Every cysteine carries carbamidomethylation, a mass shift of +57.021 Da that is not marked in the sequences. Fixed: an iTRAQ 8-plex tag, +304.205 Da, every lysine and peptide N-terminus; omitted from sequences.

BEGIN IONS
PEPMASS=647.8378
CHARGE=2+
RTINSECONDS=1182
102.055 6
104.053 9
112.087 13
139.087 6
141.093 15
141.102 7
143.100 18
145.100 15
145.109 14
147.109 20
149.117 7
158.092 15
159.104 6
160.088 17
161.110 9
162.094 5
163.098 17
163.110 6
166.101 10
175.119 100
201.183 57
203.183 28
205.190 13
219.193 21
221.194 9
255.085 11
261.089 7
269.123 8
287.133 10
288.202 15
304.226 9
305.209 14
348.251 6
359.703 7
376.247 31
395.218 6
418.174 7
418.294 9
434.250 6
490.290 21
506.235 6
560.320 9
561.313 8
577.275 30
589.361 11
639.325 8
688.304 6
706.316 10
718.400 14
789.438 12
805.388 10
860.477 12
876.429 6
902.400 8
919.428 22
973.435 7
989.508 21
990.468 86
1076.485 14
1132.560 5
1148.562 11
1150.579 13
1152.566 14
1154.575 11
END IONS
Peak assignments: 175.119 y_1 +R | 506.235 y_4 +AME | 577.275 y_5 +A | 706.316 y_6 +E | 805.388 y_7 +V | 919.428 y_8 +N | 376.247 b_1 +A | 490.290 b_2 +N | 589.361 b_3 +V | 718.400 b_4 +E | 789.438 b_5 +A | 860.477 b_6 +A | 158.092 y_1-NH3 | 287.133 y_2-NH3 | 418.174 y_3-NH3 | 688.304 y_6-H2O | 902.400 y_8-NH3 | 348.251 a_1 | 639.325 p-NH3++ | 102.055 imm E | 104.053 imm M | 112.087 imm R-NH3
Match: ANVEAAMER, very high
Chemical formula: C46[13C]7H91N16[15N]O18S
Precursor error: -3.4 ppm
Share of listed intensity explained: 38%
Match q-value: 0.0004
Source protein: LL-diaminopimelate aminotransferase (dapL, B0JUM0)
Protein positions: 396-404
Taxon: Microcystis aeruginosa
Measured neutral mass: 1293.661 Da

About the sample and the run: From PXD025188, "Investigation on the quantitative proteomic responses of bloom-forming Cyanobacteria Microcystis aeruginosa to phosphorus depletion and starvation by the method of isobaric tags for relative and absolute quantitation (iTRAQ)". Sample from Microcystis aeruginosa. Sample details: strain: FACHB-905; material: cells; medium: BG-11 with varied phosphorus; time: 7 days; mixed conditions: phosphorus 5.4 mg/L (2 replicates), 0.054 mg/L (3 replicates), 0 mg/L (3 replicates); fraction: SCX fraction 5. Digestion enzyme: trypsin. Spectra were recorded on Q Exactive HF using HCD fragmentation.